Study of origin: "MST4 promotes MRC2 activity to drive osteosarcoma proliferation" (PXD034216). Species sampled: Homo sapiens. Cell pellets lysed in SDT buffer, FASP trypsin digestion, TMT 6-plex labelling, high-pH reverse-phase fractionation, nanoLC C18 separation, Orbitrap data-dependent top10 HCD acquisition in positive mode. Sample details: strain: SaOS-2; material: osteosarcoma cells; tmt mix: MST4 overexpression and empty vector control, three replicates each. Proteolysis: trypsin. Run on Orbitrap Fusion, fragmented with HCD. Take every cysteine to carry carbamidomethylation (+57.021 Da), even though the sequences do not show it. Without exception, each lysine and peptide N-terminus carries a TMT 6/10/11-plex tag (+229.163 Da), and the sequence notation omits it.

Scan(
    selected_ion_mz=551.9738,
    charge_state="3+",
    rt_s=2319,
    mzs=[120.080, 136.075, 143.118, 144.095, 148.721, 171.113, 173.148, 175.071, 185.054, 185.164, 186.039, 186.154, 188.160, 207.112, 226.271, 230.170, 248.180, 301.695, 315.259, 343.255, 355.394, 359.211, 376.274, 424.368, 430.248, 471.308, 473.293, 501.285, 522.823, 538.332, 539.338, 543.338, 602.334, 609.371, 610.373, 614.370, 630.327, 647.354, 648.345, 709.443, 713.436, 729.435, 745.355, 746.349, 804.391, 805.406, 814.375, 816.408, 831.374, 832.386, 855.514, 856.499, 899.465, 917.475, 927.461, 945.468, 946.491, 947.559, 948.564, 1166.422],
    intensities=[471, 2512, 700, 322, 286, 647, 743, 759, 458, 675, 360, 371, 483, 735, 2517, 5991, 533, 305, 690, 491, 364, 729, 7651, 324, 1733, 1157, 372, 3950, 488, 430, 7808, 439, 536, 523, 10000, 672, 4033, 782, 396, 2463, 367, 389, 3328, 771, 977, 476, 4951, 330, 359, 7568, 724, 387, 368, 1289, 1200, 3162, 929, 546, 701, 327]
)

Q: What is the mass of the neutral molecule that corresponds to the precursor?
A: The value is 1652.900 Da, the product of (m/z − 1.00728) and 3.

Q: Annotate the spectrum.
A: 376.274 is y1+; 539.338 is y2+; 610.373 is y3+; 709.443 is y4+; 359.211 is b1+; 430.248 is b2+; 501.285 is b3+; 630.327 is b4+; 745.355 is b5+; 832.386 is b6+; 945.468 is b7+; 814.375 is b6-H2O+; 927.461 is b7-H2O+; 473.293 is a3+; 602.334 is a4+; 804.391 is a6+; 917.475 is a7+; 143.118 is VA-CO internal; 171.113 is VA internal; 136.075 is immonium Y; 230.170 is tag ion

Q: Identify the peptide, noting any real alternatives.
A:
1. EAAEN(deam)SLVAYK	99%

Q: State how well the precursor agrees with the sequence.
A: m/z calculated: 551.9748. Resulting error: -1.9 ppm.

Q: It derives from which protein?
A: 14-3-3 protein epsilon (YWHAE, P62258), residues 143 to 153.